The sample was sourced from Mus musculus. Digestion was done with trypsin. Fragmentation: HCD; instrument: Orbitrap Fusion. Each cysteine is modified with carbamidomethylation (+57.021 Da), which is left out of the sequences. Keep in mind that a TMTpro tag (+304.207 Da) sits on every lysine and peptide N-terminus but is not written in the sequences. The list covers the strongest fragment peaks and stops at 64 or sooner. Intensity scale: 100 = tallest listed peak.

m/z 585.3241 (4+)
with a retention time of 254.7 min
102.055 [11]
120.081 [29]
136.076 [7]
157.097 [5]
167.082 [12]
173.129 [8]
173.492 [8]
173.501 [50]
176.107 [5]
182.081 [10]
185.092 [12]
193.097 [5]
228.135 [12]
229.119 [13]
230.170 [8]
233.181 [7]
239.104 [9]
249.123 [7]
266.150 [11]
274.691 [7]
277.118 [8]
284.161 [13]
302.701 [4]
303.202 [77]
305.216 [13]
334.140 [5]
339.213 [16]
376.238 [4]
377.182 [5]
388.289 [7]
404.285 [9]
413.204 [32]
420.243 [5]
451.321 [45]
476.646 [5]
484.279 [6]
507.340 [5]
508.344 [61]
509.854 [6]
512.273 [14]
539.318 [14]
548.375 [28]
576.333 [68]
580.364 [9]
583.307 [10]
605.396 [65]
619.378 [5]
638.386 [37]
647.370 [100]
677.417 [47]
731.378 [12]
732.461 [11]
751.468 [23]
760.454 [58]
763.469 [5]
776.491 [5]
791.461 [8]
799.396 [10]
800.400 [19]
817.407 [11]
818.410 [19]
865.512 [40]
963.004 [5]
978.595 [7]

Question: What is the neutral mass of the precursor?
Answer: It comes to 2337.267 Da, via (m/z − 1.00728) × 4.

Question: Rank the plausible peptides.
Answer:
1. VGDAIPSVEVFEGEPGK, probability 99%

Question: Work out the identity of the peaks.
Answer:
ion	m/z
imm. E	102.055
imm. F	120.081
int PS-CO	157.097
int PS-H2O	167.082
int PS	185.092
int VE	229.119
int FE-CO	249.123
int PSV-H2O	266.150
int FE	277.118
int PSV	284.161
y3²⁺	303.202
tag ion	305.216
int FEG	334.140
b1	404.285
int PSVE	413.204
y1	451.321
y2	508.344
int PSVEV	512.273
b3	576.333
y3	605.396
a4	619.378
b4	647.370
a5	732.461
b5	760.454
y5	791.461

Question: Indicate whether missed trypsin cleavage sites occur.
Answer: No missed sites.